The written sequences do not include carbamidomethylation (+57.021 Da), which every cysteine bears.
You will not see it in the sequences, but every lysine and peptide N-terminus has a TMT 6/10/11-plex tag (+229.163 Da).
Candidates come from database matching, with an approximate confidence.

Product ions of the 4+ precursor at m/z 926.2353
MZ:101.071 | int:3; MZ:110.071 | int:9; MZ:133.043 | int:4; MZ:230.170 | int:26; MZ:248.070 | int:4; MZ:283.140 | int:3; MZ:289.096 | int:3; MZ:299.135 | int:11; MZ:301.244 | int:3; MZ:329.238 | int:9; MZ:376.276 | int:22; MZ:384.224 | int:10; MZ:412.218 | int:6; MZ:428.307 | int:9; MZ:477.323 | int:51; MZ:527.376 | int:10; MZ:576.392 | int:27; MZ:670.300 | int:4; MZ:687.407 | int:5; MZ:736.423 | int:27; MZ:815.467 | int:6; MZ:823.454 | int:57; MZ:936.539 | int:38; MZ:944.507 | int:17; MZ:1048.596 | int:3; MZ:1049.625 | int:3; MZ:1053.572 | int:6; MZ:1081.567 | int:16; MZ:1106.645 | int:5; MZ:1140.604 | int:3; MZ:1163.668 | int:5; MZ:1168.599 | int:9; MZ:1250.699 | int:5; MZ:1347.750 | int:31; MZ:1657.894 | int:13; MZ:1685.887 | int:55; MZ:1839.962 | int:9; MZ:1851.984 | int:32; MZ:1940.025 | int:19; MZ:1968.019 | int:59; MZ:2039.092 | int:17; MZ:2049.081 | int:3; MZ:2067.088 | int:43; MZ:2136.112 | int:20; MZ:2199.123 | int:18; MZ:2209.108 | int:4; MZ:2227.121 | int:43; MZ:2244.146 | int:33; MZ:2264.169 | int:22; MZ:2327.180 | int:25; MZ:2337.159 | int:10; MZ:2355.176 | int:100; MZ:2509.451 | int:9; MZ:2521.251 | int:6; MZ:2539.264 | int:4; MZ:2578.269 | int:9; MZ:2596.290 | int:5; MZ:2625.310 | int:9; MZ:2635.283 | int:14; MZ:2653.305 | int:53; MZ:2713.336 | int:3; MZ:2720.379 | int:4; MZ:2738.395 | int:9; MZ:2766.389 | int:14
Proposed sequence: VVVCQEHSCKPGQVCQPSGGILSCVTK (prob. 0.99)
PTMs: only the fixed ones
Chemical formula: C148[13C]12H268N41[15N]3O47S4
Calculated mass: 3700.9130 Da
Precursor error: -0.2 ppm
Intensity explained: 88%
Backbone bonds with an ion: 24 of 26
Protein: IgGFc-binding protein (FCGBP, Q9Y6R7)
Location: 4018-4044
Observed mass: 3700.912 Da
Assignments: immonium Q at 101.071, immonium H at 110.071, immonium C(cam) at 133.043, whole tag at 230.170, int SC at 248.070, int PGQ at 283.140, int CQ at 289.096, int PSGG at 299.135, a1 at 301.244, b1 at 329.238, y1 at 376.276, int PSGGI at 412.218, b2 at 428.307, y2 at 477.323, b3 at 527.376, y3 at 576.392, int PGQVCQ at 670.300, b4 at 687.407, y4 at 736.423, b5 at 815.467, y5 at 823.454, y6 at 936.539, b6 at 944.507, y7 at 1049.625, a7 at 1053.572, b7 at 1081.567, y8 at 1106.645, a8 at 1140.604, y9 at 1163.668, b8 at 1168.599, y10 at 1250.699, y11 at 1347.750, a10 at 1657.894, b10 at 1685.887, b12 at 1839.962, a13 at 1940.025, b13 at 1968.019, a14 at 2039.092, b14-H2O at 2049.081, b14 at 2067.088, a15 at 2199.123, b15-H2O at 2209.108, b15 at 2227.121, a16 at 2327.180, b16-H2O at 2337.159, b16 at 2355.176, b18-H2O at 2521.251, b18 at 2539.264, b19-H2O at 2578.269, b19 at 2596.290, a20 at 2625.310, b20-H2O at 2635.283, b20 at 2653.305, a21 at 2738.395, b21 at 2766.389

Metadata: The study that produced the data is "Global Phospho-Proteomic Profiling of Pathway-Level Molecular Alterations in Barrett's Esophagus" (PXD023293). Organism(s): Homo sapiens. Conditions of this sample: material: esophageal biopsy; multiplexed: Barrett's esophagus, paired adjacent normal and non-Barrett's control biopsies. The protease here was trypsin. For these measurements the instrument was Q Exactive HF-X. Multiply charged fragments may be listed at their singly charged m/z, since the data were charge-deconvoluted.